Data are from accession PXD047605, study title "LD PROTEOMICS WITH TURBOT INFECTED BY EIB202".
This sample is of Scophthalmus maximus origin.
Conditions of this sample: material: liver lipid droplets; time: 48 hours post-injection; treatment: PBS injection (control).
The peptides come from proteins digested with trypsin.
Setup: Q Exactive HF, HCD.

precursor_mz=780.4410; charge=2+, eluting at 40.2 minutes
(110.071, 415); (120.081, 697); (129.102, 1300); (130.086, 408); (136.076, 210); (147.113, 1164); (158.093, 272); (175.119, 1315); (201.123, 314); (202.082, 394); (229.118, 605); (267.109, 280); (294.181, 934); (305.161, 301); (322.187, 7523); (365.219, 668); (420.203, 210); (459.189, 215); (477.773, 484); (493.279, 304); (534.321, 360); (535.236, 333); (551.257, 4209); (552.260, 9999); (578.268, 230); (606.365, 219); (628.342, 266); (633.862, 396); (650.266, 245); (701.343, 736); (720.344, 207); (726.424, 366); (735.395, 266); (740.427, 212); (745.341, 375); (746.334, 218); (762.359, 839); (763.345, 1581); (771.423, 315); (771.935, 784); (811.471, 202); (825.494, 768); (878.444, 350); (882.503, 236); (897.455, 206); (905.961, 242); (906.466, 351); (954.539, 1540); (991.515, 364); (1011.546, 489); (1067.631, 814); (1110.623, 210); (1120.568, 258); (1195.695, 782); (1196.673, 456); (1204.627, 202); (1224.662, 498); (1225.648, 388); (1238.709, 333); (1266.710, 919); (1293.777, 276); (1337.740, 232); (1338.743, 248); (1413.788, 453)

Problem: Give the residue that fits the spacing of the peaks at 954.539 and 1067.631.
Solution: The spacing comes out at 113.092. That corresponds to leucine or isoleucine (L/I), residue mass 113.084.

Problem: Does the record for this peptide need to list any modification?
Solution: Negative.

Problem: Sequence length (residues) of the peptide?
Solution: Number of residues: 13.

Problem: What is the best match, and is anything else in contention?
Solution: RLNQTLVEIQAFK - very likely, 90%

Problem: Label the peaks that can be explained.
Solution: 120.081 is imm F, 129.102 is y1-H2O, 130.086 is y1-NH3, 147.113 is y1, 294.181 is y2, 365.219 is y3, 477.773 is b8^2, 493.279 is y4, 534.321 is b9^2, 606.365 is y5, 633.862 is b11^2, 726.424 is b6, 735.395 is y6, 771.935 is prec-NH3^2, 825.494 is b7, 954.539 is b8, 1067.631 is b9, 1195.695 is b10, 1266.710 is b11, 1413.788 is b12

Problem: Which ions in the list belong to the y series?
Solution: y1, y2, y3, y4, y5 and y6.

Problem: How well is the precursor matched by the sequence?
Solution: From the calculated m/z, 780.4488, an error of -10.0 ppm follows.

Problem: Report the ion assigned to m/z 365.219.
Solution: Ion y3 is the peak at m/z 365.219: the last 3 residues (AFK), charge 1+.